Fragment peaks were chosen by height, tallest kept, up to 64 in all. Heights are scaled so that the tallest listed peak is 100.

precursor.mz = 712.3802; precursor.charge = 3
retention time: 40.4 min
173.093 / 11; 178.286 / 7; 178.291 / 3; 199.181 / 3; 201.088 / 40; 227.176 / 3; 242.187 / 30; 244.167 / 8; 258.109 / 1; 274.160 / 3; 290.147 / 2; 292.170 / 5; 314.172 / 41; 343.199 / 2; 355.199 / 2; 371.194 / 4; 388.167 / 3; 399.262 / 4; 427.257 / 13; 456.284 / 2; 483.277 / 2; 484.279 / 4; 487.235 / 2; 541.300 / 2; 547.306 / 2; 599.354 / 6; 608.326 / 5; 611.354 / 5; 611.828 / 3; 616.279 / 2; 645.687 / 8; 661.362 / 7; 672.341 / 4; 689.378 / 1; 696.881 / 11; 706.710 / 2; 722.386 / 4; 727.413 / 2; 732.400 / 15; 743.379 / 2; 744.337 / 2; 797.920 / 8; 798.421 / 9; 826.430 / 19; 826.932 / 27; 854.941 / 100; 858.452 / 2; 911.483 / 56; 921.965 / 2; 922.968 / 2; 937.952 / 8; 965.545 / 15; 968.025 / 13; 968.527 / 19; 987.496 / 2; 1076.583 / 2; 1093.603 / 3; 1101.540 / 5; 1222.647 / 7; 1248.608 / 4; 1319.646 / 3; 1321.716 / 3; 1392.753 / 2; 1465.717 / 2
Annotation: {"y2+ +PK": 244.167, "y6+": 611.354, "y9+ +PEK": 965.545, "y9++": 483.277, "y10+ +Q": 1093.603, "y10++": 547.306, "y11+ +E": 1222.647, "y11++": 611.828, "y12+ +V": 1321.716, "y12++": 661.362, "y13+ +A": 1392.753, "y13++": 696.881, "y14++ +A": 732.400, "y15++ +M": 797.920, "y16++ +G": 826.430, "y17++ +G": 854.941, "y18++ +L": 911.483, "y19++ +I": 968.025, "y19+++": 645.687, "b2+ +GE(+14.02)": 201.088, "b3+ +I": 314.172, "b4+ +L": 427.257, "b5+ +G": 484.279, "b6+ +G": 541.300, "b7+ +M": 672.341, "b8+ +A": 743.379, "y3-NH3+": 355.199, "y10-NH3+": 1076.583, "a2+": 173.093, "a4+": 399.262, "a5+": 456.284, "parent-NH3+++": 706.710, "int. IL-CO": 199.181, "int. IL": 227.176, "int. EQ": 258.109, "int. AAVE": 371.194, "y15++ isotope": 798.421, "y16++ isotope": 826.932, "y19++ isotope": 968.527}
Peptide candidates:
1. GE(+14.02)ILGGMAAVEQPEKPAAQPK (90%)
Mods: methylation on E2 | Formula: C93H155N25O30S | Theoretical neutral mass: 2134.1092 Da | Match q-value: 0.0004 | Taxon: Escherichia coli | Neutral mass: 2134.119 Da | Order not shown by the fragments: G1-E2, P13-K15, P16-Q19, P20-K21

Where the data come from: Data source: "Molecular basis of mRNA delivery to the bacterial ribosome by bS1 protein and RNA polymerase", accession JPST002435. Taxonomy: Escherichia coli. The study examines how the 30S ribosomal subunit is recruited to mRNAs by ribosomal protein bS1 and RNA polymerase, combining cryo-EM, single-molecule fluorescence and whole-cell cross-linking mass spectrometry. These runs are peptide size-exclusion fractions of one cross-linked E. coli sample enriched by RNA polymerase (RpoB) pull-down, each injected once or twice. Enzymatic digestion was performed using trypsin. Fragmentation by HCD; spectra measured on Orbitrap Fusion Lumos.